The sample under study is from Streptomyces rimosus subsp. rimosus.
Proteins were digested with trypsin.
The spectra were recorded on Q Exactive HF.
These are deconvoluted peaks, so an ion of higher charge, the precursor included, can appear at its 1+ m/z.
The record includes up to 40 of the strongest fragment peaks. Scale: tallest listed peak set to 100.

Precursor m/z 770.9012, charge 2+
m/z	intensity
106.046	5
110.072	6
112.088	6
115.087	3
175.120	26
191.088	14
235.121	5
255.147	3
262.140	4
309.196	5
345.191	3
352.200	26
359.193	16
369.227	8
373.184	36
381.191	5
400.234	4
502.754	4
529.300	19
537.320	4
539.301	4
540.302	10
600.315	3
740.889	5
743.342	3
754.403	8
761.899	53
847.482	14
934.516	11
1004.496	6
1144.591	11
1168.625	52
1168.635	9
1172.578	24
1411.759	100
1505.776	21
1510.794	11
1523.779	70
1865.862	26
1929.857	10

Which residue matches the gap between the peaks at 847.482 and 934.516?
Observed difference: 87.034. Matching residue: serine (S). Residue mass: 87.032.

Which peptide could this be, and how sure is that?
ESRPHSPAAAPAPPR (prob. 99%)

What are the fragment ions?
{"y14": 1411.76, "p-H2O++": 761.90, "y12": 1168.63, "b3": 373.18, "y3-NH3": 352.20, "y1": 175.12, "b12": 1172.58, "y9": 847.48, "a12": 1144.59, "y10": 934.52, "y3": 369.23, "immonium H": 110.07, "b10": 1004.50, "immonium R-NH3": 112.09, "int(PH)": 235.12, "b10++": 502.75, "y5": 537.32, "a3": 345.19, "y2-NH3": 255.15}

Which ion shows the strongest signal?
m/z 1411.759 is due to y14, that is, the last 14 residues (SRPHSPAAAPAPPR), charge 1+.

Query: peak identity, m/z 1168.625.
The ion at m/z 1168.625 is y12, corresponding to the last 12 residues (PHSPAAAPAPPR), charge 1+.